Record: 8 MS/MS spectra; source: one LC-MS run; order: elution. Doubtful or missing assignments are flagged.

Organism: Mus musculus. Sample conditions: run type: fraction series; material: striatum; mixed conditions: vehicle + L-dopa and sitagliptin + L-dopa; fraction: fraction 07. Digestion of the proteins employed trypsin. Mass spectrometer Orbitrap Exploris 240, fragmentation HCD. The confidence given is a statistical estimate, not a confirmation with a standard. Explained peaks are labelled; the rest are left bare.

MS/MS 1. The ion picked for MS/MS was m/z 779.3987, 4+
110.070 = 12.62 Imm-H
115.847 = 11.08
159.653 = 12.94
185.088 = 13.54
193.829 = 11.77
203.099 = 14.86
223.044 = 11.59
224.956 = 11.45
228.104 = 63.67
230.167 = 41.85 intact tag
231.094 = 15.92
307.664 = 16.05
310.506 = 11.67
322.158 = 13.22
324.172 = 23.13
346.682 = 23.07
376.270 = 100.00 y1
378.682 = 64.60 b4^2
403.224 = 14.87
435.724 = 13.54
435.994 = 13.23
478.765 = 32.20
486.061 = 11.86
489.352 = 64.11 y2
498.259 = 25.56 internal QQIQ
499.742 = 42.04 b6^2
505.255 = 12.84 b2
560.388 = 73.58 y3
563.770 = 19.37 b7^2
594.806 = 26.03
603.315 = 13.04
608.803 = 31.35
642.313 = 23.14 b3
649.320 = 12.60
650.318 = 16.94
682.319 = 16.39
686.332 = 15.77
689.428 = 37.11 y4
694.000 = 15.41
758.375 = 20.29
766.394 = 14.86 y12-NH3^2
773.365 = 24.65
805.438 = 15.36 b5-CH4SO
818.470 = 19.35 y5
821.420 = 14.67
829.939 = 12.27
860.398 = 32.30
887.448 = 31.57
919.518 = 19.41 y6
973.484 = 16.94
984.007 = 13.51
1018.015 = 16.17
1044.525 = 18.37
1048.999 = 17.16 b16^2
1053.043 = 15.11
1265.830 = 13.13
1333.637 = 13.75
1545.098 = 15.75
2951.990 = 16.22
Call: [+229.1629]-M[+15.9949]QHNLEQQIQARN[+0.9840]TTGVTEEALK[+229.1629] (uncertain, 60%) or [+229.1629]-M[+15.9949]QHNLEQQIQ[+0.9840]ARNTTGVTEEALK[+229.1629] (outside chance, 15%) or [+229.1629]-M[+15.9949]QHNLEQQ[+0.9840]IQARNTTGVTEEALK[+229.1629] (outside chance, 10%)
Source protein: Spectrin alpha chain, non-erythrocytic 1 (Sptan1, P16546)
Position in protein: 2304-2326

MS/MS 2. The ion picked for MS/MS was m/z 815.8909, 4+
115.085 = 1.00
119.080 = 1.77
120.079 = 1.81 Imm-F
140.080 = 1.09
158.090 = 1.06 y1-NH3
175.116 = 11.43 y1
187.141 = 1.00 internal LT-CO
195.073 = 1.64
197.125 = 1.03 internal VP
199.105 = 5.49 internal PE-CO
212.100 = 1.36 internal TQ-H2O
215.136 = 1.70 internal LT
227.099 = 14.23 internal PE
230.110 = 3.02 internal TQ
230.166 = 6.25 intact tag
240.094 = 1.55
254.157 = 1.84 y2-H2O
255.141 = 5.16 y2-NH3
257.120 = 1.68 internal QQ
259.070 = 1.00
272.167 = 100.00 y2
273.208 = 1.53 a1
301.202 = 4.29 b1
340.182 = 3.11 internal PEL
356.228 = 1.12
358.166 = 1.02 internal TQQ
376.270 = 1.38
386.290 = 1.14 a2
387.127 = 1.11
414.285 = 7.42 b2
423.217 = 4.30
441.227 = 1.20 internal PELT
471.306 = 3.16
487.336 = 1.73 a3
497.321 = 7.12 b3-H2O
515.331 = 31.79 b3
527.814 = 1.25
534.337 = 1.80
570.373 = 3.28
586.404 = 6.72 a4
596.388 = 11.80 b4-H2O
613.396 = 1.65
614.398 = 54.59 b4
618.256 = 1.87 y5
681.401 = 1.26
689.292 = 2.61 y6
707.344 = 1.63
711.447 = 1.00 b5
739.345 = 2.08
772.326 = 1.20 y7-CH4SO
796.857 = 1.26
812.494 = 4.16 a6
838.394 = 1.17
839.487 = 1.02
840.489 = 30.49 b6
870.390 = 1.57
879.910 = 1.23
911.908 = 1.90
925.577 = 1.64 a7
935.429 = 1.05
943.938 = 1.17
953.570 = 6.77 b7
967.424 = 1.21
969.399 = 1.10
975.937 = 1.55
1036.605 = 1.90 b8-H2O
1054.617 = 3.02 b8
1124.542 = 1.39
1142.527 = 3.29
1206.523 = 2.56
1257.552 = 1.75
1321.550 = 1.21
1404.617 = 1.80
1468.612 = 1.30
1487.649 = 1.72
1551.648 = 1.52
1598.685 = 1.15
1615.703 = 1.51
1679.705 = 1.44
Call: [+229.1629]-ALTVPELTQQMFDSK[+229.1629]NM[+31.9898]M[+15.9949]AAC[+57.0215]DPR (outside chance, 35%) or [+229.1629]-ALTVPELTQQM[+15.9949]FDSK[+229.1629]NM[+31.9898]MAAC[+57.0215]DPR (outside chance, 25%) or [+229.1629]-ALTVPELTQQM[+15.9949]FDSK[+229.1629]NMM[+31.9898]AAC[+57.0215]DPR (outside chance, 25%)
The site of the modification is ambiguous.

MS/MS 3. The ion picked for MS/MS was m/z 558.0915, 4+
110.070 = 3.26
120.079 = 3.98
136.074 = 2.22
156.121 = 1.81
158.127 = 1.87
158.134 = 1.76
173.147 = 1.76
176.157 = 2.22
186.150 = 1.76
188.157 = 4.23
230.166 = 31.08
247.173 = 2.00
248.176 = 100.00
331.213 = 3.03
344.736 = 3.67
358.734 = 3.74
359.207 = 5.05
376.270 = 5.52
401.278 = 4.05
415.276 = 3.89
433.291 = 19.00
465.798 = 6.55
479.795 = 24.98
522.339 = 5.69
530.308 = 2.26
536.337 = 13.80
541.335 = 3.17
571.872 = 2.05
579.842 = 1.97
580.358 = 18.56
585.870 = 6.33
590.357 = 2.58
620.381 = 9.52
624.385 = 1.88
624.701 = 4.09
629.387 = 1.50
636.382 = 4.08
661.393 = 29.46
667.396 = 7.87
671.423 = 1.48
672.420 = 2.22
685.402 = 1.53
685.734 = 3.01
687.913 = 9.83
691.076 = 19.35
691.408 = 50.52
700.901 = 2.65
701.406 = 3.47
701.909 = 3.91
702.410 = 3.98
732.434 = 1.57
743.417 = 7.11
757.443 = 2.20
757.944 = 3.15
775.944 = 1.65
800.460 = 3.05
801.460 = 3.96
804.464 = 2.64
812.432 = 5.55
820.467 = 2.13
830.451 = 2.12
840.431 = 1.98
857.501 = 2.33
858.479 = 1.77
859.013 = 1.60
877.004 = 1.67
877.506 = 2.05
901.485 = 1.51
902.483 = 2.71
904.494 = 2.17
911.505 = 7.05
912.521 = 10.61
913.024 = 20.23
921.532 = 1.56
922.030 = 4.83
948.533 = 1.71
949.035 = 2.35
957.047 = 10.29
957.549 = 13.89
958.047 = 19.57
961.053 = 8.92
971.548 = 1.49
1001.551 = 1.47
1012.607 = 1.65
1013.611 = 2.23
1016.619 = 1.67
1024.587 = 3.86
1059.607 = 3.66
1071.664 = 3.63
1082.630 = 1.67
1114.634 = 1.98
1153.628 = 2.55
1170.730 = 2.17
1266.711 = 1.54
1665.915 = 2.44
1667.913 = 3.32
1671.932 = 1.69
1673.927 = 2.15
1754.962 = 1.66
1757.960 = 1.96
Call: unknown

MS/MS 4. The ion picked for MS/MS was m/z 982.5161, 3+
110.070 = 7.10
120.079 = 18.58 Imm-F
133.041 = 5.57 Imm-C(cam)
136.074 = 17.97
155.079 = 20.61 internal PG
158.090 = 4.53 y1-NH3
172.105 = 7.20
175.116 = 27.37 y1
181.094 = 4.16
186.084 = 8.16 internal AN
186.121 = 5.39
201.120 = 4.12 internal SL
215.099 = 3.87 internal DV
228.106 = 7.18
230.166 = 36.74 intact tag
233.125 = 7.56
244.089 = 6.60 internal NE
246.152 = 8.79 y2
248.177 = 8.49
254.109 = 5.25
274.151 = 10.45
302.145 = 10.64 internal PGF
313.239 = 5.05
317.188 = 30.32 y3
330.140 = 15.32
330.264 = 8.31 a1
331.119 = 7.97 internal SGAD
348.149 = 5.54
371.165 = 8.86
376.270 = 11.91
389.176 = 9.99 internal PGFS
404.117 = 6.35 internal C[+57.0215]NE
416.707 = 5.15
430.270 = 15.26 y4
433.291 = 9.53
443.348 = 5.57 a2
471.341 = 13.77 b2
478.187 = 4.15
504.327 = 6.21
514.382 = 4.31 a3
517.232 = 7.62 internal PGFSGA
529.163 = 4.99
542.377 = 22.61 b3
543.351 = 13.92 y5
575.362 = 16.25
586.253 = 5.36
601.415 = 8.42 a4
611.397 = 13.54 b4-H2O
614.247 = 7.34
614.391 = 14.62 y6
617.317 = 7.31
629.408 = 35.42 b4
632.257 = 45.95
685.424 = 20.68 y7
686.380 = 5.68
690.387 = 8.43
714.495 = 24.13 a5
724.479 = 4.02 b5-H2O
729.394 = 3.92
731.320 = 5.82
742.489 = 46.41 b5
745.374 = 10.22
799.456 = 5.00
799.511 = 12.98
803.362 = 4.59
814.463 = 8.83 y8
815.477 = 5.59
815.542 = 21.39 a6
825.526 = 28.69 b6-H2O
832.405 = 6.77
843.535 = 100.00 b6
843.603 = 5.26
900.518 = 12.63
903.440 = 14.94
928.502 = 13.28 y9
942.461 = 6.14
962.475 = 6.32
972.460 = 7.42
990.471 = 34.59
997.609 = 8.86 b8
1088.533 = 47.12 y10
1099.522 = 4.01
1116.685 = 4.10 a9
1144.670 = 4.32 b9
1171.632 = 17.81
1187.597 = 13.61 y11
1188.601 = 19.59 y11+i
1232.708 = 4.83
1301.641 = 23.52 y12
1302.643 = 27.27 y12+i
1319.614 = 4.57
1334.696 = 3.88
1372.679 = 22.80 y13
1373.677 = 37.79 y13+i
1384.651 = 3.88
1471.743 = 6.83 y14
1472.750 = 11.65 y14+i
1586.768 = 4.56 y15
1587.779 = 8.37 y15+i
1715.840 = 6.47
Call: K[+229.1629]LASLTPGFSGADVANVC[+57.0215]NEAALIAAR (secure, 99%)
Mass error: -12.8 ppm
Source protein: Mitochondrial inner membrane m-AAA protease component AFG3L2 (Afg3l2, Q8JZQ2)
Position in protein: 507-533

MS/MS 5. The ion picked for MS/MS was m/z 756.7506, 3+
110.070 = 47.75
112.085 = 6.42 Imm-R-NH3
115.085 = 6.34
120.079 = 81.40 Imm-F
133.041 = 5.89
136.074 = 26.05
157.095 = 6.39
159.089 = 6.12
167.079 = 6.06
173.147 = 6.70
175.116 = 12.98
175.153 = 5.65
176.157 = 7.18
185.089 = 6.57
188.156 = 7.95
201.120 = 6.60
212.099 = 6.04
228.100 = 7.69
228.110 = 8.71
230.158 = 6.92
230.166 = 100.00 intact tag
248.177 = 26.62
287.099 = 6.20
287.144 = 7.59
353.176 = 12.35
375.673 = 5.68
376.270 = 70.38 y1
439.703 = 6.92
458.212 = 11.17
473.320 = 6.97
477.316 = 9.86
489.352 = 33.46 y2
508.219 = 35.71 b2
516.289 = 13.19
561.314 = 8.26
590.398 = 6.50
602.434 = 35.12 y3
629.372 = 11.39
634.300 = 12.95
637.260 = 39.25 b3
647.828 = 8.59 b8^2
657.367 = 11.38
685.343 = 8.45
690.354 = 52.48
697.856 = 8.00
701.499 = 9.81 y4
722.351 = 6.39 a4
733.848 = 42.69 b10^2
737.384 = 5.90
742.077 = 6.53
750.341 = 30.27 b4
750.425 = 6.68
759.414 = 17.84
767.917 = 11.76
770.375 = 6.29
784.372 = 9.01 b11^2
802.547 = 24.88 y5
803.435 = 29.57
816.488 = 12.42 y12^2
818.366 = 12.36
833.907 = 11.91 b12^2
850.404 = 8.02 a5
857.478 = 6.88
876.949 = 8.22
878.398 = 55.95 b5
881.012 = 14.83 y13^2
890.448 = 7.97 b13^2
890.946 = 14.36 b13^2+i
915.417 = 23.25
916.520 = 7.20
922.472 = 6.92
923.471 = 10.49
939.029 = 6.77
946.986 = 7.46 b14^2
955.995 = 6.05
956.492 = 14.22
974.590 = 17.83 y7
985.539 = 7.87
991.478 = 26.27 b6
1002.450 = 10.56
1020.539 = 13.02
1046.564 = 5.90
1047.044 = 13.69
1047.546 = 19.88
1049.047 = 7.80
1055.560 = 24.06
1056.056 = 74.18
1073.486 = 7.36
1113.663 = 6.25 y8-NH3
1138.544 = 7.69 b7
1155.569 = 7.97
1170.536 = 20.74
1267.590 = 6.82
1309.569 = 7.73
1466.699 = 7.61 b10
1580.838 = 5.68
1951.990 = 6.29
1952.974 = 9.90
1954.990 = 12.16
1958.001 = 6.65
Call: [+229.1629]-M[+31.9898]DELQLFRGDTVLLK[+229.1629] (probable, 90%)
Mass error: -13.3 ppm
Source protein: Transitional endoplasmic reticulum ATPase (Vcp, Q01853)
Position in protein: 46-60

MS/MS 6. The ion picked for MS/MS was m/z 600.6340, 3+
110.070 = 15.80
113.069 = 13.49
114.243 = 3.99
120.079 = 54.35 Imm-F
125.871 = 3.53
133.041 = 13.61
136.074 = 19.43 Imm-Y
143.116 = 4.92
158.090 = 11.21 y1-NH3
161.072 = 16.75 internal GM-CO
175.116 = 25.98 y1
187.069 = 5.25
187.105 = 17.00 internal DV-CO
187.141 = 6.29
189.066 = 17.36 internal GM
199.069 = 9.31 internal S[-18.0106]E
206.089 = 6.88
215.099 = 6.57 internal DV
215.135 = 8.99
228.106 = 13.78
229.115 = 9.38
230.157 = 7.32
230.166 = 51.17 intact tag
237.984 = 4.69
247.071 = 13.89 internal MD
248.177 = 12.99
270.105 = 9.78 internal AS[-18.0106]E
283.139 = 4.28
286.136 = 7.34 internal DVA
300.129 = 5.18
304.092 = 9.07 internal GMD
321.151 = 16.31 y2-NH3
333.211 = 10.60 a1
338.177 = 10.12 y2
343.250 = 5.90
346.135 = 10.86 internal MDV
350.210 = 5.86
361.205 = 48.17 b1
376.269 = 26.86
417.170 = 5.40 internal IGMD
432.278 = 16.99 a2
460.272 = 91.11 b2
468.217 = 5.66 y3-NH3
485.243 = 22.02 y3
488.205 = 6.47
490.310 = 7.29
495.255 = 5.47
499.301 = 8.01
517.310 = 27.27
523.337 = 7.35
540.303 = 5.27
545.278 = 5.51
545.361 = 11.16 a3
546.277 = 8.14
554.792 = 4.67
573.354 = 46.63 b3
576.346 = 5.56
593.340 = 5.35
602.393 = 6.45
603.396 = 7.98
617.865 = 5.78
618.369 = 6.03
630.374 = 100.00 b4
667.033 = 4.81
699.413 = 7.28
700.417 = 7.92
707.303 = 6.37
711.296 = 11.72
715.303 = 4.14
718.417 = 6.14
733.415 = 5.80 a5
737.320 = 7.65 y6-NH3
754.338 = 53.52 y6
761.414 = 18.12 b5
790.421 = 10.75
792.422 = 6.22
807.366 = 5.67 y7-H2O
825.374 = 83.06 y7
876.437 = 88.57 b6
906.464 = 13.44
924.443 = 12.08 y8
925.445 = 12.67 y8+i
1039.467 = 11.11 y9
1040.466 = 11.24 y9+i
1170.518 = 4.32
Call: [+229.1629]-MVIGMDVAAS[-18.0106]EFYR (favoured, 70%) or [+229.1629]-MVIGMDVAASE[-18.0106]FYR (outside chance, 20%)
The site of the modification is ambiguous.
Source protein: Gamma-enolase (Eno2, P17183)
Position in protein: 240-253

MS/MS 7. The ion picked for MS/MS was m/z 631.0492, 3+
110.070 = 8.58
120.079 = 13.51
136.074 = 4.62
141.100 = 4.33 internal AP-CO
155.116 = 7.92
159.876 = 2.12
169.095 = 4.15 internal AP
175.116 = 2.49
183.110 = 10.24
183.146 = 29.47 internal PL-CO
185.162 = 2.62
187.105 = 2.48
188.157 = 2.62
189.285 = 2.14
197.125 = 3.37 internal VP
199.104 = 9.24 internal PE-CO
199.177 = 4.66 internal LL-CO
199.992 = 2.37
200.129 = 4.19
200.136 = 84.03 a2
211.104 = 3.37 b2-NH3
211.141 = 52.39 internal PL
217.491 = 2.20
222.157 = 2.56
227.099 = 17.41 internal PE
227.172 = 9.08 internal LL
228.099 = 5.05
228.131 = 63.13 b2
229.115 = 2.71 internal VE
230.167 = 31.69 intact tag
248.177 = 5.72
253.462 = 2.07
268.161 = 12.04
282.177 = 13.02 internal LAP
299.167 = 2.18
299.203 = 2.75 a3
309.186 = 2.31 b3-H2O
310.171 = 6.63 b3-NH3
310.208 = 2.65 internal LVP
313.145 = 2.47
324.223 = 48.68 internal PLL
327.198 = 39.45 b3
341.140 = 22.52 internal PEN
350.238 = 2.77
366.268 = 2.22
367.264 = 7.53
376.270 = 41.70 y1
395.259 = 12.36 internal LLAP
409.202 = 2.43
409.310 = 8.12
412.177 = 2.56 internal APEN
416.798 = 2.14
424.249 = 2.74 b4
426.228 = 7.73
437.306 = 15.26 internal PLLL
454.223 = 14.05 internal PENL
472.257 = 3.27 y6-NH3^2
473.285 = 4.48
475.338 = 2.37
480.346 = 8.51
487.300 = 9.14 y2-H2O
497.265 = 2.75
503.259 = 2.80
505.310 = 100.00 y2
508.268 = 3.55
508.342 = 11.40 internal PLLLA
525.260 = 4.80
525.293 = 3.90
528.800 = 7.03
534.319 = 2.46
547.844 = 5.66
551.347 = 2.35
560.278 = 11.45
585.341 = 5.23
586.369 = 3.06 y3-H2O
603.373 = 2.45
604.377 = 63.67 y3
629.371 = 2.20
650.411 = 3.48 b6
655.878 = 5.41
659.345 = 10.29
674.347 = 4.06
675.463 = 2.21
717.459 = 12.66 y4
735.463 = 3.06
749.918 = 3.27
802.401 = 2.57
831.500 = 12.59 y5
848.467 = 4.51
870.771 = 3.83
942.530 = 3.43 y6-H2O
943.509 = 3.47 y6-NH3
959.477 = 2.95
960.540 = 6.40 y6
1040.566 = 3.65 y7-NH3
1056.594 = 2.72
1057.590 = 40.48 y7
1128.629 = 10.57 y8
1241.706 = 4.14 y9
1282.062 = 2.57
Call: NLVPLLLAPENLVEK[+229.1629] (probable, 90%)
Mass error: -7.1 ppm
Source protein: Atlastin-2 (Atl2, Q6PA06)
Position in protein: 326-340

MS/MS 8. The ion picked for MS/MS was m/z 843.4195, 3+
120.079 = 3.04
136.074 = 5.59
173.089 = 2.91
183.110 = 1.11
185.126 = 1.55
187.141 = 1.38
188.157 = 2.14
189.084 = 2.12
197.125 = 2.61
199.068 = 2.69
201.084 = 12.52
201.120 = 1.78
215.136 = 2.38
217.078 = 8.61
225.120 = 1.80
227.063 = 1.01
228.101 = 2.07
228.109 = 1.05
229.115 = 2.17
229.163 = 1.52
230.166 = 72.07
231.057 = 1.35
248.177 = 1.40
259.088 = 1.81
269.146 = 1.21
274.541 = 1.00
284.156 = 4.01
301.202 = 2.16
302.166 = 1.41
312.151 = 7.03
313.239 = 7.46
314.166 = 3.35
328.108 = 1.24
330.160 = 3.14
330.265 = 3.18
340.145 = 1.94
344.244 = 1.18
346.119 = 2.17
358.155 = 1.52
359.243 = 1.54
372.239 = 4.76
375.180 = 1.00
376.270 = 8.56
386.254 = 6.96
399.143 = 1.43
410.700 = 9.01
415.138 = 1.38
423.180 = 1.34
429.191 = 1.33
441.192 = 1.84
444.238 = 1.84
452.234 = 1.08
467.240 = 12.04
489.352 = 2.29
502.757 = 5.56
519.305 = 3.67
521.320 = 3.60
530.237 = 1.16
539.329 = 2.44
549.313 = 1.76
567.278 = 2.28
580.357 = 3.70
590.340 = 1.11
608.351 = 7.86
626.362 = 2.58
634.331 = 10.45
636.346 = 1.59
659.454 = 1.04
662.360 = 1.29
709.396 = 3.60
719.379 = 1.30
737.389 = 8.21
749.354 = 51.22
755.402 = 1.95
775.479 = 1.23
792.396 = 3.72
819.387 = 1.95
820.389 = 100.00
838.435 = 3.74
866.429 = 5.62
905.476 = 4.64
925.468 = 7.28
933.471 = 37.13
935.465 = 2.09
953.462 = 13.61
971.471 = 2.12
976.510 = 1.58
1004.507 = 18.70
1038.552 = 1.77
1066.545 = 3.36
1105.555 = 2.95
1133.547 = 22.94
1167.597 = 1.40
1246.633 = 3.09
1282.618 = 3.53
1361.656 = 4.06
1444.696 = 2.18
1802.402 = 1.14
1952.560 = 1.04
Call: no peptide assigned